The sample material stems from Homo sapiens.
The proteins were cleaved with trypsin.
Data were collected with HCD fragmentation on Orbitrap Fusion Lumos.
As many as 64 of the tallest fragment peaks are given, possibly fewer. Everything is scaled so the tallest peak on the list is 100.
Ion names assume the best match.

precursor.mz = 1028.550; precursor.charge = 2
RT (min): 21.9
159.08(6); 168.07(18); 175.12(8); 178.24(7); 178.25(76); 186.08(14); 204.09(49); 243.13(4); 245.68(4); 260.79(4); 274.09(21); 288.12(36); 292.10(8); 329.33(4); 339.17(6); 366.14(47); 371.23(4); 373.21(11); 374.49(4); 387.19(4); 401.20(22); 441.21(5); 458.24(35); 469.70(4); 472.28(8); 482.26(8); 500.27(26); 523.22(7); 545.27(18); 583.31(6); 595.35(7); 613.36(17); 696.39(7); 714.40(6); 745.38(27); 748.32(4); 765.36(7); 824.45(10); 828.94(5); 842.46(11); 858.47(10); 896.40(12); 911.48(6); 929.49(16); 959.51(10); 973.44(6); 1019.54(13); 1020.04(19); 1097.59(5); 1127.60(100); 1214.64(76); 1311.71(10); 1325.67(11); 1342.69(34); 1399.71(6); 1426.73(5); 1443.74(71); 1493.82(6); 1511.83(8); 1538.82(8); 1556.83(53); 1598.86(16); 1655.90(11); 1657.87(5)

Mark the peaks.
175.12 y1+ +R, 458.24 y4+ +PGE, 545.27 y5+ +S, 745.38 y7+ +SL, 858.47 y8+ +L, 959.51 y9+ +T, 1127.60 y11+ +PA, 1214.64 y12+ +S, 1342.69 y13+ +Q, 1443.74 y14+ +T, 1556.83 y15+ +L, 1655.90 y16+ +V, 159.08 b2+ +TG, 288.12 b3+ +E, 401.20 b4+ +I, 500.27 b5+ +V, 613.36 b6+ +L, 714.40 b7+ +T, 842.46 b8+ +Q, 929.49 b9+ +S, 1097.59 b11+ +PA, 1311.71 b13+ +TL, 1511.83 b15+ +SL, 1598.86 b16+ +S, 441.21 y4-NH3+, 1325.67 y13-NH3+, 1538.82 y15-H2O+, 482.26 b5-H2O+, 595.35 b6-H2O+, 696.39 b7-H2O+, 824.45 b8-H2O+, 911.48 b9-H2O+, 1493.82 b15-H2O+, 373.21 a4+, 472.28 a5+, 1019.54 parent-H2O++, 1020.04 parent-NH3++, 243.13 int EI

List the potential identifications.
TGEIVLTQSPATLSLSPGER, 0.99